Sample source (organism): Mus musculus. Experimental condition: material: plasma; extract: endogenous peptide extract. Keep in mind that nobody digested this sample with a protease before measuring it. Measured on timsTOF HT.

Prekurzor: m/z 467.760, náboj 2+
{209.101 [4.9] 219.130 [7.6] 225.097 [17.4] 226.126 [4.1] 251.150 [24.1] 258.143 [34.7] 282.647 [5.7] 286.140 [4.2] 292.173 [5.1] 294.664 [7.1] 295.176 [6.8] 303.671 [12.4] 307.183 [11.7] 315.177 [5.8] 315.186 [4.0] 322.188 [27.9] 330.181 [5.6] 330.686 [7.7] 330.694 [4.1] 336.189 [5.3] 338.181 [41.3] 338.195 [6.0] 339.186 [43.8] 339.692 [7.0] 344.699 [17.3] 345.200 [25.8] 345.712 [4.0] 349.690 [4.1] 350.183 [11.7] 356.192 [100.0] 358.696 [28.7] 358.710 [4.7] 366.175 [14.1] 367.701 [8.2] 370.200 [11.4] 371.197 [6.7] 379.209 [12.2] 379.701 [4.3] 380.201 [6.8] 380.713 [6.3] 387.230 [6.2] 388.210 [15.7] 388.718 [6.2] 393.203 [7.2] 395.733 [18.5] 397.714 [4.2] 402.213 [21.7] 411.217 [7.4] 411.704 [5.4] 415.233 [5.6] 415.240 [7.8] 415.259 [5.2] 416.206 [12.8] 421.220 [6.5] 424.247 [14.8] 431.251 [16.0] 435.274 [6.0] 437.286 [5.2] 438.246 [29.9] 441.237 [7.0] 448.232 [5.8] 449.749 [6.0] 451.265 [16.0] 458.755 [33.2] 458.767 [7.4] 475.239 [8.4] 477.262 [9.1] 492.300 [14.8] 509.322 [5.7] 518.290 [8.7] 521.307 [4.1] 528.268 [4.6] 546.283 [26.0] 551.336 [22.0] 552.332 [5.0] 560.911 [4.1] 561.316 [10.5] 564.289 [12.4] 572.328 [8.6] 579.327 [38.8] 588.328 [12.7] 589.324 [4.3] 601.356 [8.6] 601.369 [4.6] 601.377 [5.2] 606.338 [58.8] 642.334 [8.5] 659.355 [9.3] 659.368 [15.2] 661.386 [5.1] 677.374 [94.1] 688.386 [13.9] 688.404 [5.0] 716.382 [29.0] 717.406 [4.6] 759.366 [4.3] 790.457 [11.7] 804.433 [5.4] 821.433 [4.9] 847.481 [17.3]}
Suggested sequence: SGLAHLHSL
How sure: very strong, 99%
Chemical formula: C41H67N13O12; Theoretical neutral mass: 933.5032 Da; Share of listed intensity explained: 61%; Backbone bonds with an ion: 7 of 8; Measured neutral mass: 933.505 Da
Peak identities:
219.13 → y2+ +SL
356.19 → y3+ +H
606.34 → y5+ +HL
303.67 → y5++
677.37 → y6+ +A
339.19 → y6++
790.46 → y7+ +L
395.73 → y7++
847.48 → y8+ +G
424.25 → y8++
258.14 → b3+ +SGL
579.33 → b6+ +AHL
716.38 → b7+ +H
358.70 → b7++
402.21 → b8++ +S
338.18 → y3-H2O+
451.27 → y4-H2O+
588.33 → y5-H2O+
294.66 → y5-H2O++
659.37 → y6-H2O+
330.18 → y6-H2O++
415.24 → y8-H2O++
448.23 → b5-H2O+
561.32 → b6-H2O+
349.69 → b7-H2O++
393.20 → b8-H2O++
688.39 → a7+
458.76 → precursor-H2O++
225.10 → int HS
251.15 → int HL
322.19 → int LAH
379.21 → int GLAH
388.21 → int HLH
435.27 → int LAHL
475.24 → int HLHS